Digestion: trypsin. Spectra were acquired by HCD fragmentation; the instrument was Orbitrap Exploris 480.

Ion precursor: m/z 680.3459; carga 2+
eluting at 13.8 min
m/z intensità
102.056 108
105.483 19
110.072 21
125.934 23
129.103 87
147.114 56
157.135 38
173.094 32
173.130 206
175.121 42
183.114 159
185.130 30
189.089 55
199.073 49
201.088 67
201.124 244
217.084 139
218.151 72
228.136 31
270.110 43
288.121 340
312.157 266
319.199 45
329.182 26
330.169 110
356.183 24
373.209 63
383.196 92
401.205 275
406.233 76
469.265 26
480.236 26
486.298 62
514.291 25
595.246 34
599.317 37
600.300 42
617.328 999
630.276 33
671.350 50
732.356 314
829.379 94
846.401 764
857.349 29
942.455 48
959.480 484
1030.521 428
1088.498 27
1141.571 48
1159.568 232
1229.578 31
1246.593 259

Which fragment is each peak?
ion	m/z
y1 +K	147.114
y2 +A	218.151
y3 +T	319.199
y4 +S	406.233
y6 +PN	617.328
y7 +D	732.356
y8 +N	846.401
y9 +L	959.480
y10 +A	1030.521
y11 +E	1159.568
y12 +S	1246.593
b2 +IS	201.124
b3 +E	330.169
b4 +A	401.205
b5 +L	514.291
y1-H2O	129.103
y6-H2O	599.317
y6-NH3	600.300
y8-NH3	829.379
y9-NH3	942.455
y12-NH3	1229.578
b2-H2O	183.114
b3-H2O	312.157
b4-H2O	383.196
a2	173.130
a4	373.209
a5	486.298
internal-AL-CO	157.135
internal-TA	173.094
internal-AL	185.130
internal-ST	189.089
internal-SE-H2O	199.073
internal-EA	201.088
internal-SE	217.084
internal-LN	228.136
internal-SEA-H2O	270.110
internal-SEA	288.121
immonium E	102.056

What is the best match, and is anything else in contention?
ISEALNDPNSTAK (99%)

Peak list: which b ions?
b2, b3, b4 and b5.

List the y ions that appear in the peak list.
y1, y2, y3, y4, y6, y7, y8, y9, y10, y11 and y12.

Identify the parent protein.
Phosphohydrolase (C3Y92_01670, A0A4P6HHQ5, Solidesulfovibrio carbinolicus), residues 176 to 188.

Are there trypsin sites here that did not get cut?
There are none.